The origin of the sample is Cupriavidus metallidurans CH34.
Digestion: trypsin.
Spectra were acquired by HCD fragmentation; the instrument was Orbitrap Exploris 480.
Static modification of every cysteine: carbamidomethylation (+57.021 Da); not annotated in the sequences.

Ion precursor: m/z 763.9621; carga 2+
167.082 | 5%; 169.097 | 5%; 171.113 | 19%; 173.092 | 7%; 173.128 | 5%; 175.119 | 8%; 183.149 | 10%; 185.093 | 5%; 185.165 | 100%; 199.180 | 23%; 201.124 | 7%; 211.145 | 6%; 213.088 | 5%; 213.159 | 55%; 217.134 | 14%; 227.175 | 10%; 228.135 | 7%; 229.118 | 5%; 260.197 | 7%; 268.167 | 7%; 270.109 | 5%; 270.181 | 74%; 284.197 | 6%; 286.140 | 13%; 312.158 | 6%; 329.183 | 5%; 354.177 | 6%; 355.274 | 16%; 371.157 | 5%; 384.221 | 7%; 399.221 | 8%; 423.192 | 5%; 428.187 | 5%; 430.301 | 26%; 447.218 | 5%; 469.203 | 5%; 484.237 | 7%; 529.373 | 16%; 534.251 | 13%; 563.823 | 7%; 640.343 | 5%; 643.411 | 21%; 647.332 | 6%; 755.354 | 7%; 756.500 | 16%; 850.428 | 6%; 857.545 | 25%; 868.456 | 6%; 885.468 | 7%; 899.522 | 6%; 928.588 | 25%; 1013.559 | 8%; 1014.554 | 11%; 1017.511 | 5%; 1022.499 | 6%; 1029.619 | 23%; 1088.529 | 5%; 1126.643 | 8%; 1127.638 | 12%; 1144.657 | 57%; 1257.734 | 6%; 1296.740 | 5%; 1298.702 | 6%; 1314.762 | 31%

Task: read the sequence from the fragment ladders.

Precursor m/z 763.9621, charge 2+, neutral mass 1525.910 Da.

Reading from the C-terminal end, the y series starts at water plus a proton (19.018):
y2 260.197: +241.179 = a gap (could be K + L/I, in either order)
y4 430.301: +170.104 = a gap (could be A + V, or G + L/I, in either order)
y5 529.373: +99.072 = V
y6 643.411: +114.038 = N
y7 756.500: +113.089 = L/I
y8 857.545: +101.045 = T
y9 928.588: +71.043 = A
y10 1029.619: +101.031 = T
y11 1144.657: +115.038 = D
y12 1257.734: +113.077 = L/I
y13 1314.762: +57.028 = G
From the final y ion to the whole peptide (MH+): 212.15 = a gap (could be L/I + V, in either order)

The b ions, taken from the N-terminus, build up from a proton (1.007):
b2 213.159: +212.152 = a gap (could be L/I + V, in either order)
b3 270.181: +57.022 = G

So far the sequence reads [gap 212.152]GLDTATLNV[gap 170.104][gap 241.179], with masses in place of the unread parts. Read L as L or I.

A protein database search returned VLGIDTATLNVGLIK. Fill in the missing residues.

VL weighs 212.152, for the gap of 212.152.
GL weighs 170.106, for the gap of 170.104.
IK weighs 241.179, for the gap of 241.179.
The whole peptide comes to 1525.908 Da, against 1525.910 measured.

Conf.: 0.99
Assigned peaks: 171.113 is int LG; 173.092 is int TA; 185.165 is a2; 199.180 is int LI-28; 201.124 is int ID-28; 213.159 is b2; 227.175 is int LI; 228.135 is int LN; 229.118 is int ID; 260.197 is y2; 270.181 is b3; 284.197 is int LGI; 286.140 is int GID; 329.183 is int TLN; 384.221 is int LNVG; 399.221 is int LGID; 430.301 is y4; 529.373 is y5; 563.823 is y11-18^2; 643.411 is y6; 756.500 is y7; 857.545 is y8; 928.588 is y9; 1029.619 is y10; 1126.643 is y11-18; 1127.638 is y11-17; 1144.657 is y11; 1257.734 is y12; 1296.740 is y13-18; 1314.762 is y13